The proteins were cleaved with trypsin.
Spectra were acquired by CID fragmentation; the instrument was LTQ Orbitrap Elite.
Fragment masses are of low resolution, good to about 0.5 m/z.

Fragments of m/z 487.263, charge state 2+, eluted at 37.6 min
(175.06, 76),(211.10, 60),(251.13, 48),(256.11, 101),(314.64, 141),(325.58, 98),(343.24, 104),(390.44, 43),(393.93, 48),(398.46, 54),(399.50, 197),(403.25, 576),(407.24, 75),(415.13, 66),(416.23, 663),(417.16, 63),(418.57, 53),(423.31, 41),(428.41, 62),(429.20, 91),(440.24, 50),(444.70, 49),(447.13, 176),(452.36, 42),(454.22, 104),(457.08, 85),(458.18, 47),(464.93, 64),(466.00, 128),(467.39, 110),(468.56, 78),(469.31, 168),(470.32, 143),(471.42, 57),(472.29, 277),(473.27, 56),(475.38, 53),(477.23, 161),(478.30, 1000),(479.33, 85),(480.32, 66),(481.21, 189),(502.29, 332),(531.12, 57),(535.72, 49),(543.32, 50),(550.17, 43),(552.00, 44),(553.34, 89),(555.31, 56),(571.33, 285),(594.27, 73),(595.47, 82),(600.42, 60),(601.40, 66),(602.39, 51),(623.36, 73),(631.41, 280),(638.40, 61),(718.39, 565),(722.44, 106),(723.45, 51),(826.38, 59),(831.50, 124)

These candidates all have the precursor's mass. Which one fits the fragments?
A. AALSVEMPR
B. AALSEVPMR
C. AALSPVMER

AALSEVPMR (B).

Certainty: secure
Fragment matches: 175.06: y1+, 256.11: b3+, 343.24: b4+, 403.25: y3+, 416.23: y7++, 454.22: b5-H2O+, 472.29: b5+, 473.27: b5+ M+1, 478.30: parent-H2O++, 502.29: y4+, 543.32: a6+, 553.34: b6-H2O+, 571.33: b6+, 631.41: y5+, 718.39: y6+, 831.50: y7+